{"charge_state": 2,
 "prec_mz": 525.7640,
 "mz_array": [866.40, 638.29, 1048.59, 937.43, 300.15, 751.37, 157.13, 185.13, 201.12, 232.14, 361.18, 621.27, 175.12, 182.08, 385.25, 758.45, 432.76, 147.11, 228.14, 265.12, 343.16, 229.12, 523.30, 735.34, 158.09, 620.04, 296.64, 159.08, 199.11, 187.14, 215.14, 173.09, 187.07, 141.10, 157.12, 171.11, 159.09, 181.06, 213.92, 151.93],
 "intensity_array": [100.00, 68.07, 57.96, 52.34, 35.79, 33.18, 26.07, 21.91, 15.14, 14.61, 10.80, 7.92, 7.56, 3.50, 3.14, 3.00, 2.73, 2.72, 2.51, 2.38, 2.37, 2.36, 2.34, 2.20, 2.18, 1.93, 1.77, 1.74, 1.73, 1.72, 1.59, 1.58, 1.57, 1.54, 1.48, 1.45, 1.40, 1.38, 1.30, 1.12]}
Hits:
- LADINYEGR | high
PTMs: none | Elemental formula: C45H71N13O16 | Calculated mass: 1049.5142 Da | Mass error: -0.7 ppm | Protein match: Nuclear pore complex protein Nup98-Nup96 (NUP98, P52948) | Location: 843-851 | Taxon: Homo sapiens | Observed mass: 1049.513 Da | Residues whose order the peaks leave open: N5-Y6
Fragment matches: 157.13 [a2], 158.09 [y1-17], 159.08 [int AD-28], 175.12 [y1], 185.13 [b2], 187.07 [int AD], 201.12 [int DI-28], 228.14 [int IN], 229.12 [int DI], 232.14 [y2], 300.15 [b3], 361.18 [y3], 621.27 [y5-17], 638.29 [y5], 751.37 [y6], 866.40 [y7], 937.43 [y8]

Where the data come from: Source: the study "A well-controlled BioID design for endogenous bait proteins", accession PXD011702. The specimen is from Homo sapiens. HCT116 cells, doxorubicin 1 µM and biotin 50 µM for 24 h, RIPA lysis, streptavidin bead enrichment of biotinylated proteins, on-bead trypsin digestion, label-free LC-MS/MS on Q Exactive (HCD). Experimental condition: strain: HCT116; material: cells; treatment: doxorubicin and biotin; dose: doxorubicin 1 µM; biotin 50 µM; time: 24 h; medium: McCoy's 5A with dialyzed FBS; extract: streptavidin enrichment of biotinylated proteins. Enzymatic digestion was performed using trypsin. The instrument was Q Exactive. These are deconvoluted peaks, so an ion of higher charge, the precursor included, can appear at its 1+ m/z.